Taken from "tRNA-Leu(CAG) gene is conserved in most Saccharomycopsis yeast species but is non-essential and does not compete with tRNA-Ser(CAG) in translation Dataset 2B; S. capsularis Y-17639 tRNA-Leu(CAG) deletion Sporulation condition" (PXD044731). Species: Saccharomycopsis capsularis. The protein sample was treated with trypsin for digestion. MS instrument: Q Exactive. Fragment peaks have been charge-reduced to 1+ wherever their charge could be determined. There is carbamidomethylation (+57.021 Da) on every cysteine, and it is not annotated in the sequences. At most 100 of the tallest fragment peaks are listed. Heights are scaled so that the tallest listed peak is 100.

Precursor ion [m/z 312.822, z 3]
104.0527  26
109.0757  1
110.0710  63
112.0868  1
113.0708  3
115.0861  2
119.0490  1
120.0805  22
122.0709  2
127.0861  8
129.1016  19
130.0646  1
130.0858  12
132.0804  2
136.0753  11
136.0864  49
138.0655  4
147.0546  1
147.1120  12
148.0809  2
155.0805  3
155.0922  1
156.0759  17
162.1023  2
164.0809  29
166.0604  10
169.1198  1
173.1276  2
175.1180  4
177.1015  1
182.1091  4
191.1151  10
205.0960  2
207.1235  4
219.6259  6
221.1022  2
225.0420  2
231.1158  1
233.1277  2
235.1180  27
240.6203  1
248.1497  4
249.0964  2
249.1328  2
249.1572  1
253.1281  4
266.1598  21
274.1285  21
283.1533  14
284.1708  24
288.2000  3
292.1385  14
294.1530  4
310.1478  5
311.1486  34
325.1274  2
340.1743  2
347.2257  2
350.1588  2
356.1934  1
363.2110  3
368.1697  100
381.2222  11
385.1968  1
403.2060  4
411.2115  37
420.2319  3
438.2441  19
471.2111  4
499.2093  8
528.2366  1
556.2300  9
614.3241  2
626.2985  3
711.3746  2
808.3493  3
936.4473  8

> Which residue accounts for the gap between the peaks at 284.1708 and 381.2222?
It works out to 97.0514, which fits proline (P) (residue mass 97.0528).

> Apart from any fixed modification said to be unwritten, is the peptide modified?
Yes; an acetaldehyde adduct on the N-terminus.

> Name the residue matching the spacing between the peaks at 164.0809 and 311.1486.
Observed 147.0677, residue mass 147.0684, matched to phenylalanine (F).

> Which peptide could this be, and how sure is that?
[Delta:H(2)C(2)]-HFGMGPHK - highly likely, 90%

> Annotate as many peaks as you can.
y1	147.1120
y2	284.1708
y3	381.2222
y3(2+)	191.1151
y4	438.2441
y4(2+)	219.6259
y6	626.2985
b1	164.0809
b2	311.1486
b2(2+)	156.0759
b3	368.1697
b4	499.2093
b5	556.2300
y1-H2O	129.1016
y1-NH3	130.0858
y2-H2O	266.1598
y3-H2O	363.2110
y4-H2O	420.2319
b3-H2O	350.1588
a1	136.0864
a2	283.1533
a3	340.1743
a4	471.2111
a5	528.2366
precursor	936.4473
internal-GP-CO	127.0861
internal-GP	155.0805
internal-FG-CO	177.1015
internal-FG	205.0960
internal-PH-CO	207.1235
internal-PH	235.1180
internal-GPH	292.1385
M immonium	104.0527
H immonium	110.0710
F immonium	120.0805

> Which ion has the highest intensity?
It is b3 at m/z 368.1697: the first 3 residues (HFG), charge 1+.

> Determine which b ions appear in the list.
b1, b2, b3, b4 and b5.